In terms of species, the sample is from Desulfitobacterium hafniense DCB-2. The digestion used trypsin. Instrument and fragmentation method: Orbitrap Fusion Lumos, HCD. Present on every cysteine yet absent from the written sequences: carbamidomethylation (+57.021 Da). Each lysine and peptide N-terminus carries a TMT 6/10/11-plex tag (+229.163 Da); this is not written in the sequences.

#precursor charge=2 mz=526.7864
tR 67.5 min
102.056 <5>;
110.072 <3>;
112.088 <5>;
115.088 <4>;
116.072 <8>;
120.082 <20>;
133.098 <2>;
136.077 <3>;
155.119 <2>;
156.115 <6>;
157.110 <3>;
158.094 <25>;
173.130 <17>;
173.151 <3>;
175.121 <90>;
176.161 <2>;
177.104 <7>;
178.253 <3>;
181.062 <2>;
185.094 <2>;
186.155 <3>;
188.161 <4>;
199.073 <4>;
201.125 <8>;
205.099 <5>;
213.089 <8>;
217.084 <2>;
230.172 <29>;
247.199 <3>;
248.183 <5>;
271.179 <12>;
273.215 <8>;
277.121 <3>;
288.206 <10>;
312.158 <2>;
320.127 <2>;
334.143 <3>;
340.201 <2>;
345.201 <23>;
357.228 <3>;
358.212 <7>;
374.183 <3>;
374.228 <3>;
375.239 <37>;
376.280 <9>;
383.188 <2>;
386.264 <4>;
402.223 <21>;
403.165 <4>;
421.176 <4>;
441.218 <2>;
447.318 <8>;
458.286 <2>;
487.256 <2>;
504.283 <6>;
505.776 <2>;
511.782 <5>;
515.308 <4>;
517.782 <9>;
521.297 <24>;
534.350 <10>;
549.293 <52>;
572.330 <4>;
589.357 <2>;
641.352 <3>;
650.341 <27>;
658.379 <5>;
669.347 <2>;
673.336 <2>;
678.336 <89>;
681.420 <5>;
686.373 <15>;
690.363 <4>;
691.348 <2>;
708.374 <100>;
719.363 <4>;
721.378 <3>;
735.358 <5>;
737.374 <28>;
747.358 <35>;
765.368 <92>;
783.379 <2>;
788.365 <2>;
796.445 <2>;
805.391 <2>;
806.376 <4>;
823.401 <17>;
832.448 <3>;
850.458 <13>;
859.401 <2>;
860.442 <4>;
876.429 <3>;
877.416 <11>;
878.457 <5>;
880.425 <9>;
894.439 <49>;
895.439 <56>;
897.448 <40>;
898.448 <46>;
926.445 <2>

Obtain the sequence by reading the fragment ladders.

A precursor at m/z 526.7864 with charge 2+ means a neutral mass of 1051.558 Da.

y fragments, read from the C-terminus, starting with one water and one proton (19.018):
y1 175.121: +156.103 = R
y2 288.206: +113.085 = L/I
y3 375.239: +87.033 = S
y4 504.283: +129.044 = E
y6 708.374: +204.091 = a gap, perhaps F + G
Step from the last y ion to MH+: 344.19 = D with the terminal +229.16

For the b series, read from the N-terminus and start from a proton (1.007):
b1 345.201: +344.194 = D with the terminal +229.16
b2 402.223: +57.022 = G
b3 549.293: +147.070 = F
b4 678.336: +129.043 = E
b5 765.368: +87.032 = S
b6 878.457: +113.089 = L/I
Remaining mass between the last b ion and MH+ - H2O: 156.10 = R

With a calculated mass of 1051.550 Da, DGFESIR is the matched peptide. The masses do not tell L from I, so that choice is not read from the ladders.

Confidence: very strong, 99%
Fragment annotation:
175.121,y1+
288.206,y2+
375.239,y3+
504.283,y4+
708.374,y6+
345.201,b1+
402.223,b2+
549.293,b3+
678.336,b4+
765.368,b5+
878.457,b6+
157.110,y1-H2O+
158.094,y1-NH3+
271.179,y2-NH3+
357.228,y3-H2O+
358.212,y3-NH3+
487.256,y4-NH3+
690.363,y6-H2O+
691.348,y6-NH3+
747.358,b5-H2O+
860.442,b6-H2O+
374.228,a2+
521.297,a3+
650.341,a4+
737.374,a5+
850.458,a6+
517.782,p-H2O++
173.130,int(SI-CO)
177.104,int(GF-CO)
199.073,int(ES-H2O)
201.125,int(SI)
205.099,int(GF)
217.084,int(ES)
277.121,int(FE)
334.143,int(GFE)
421.176,int(GFES)
102.056,imm. E
112.088,imm. R-NH3
120.082,imm. F
230.172,tag ion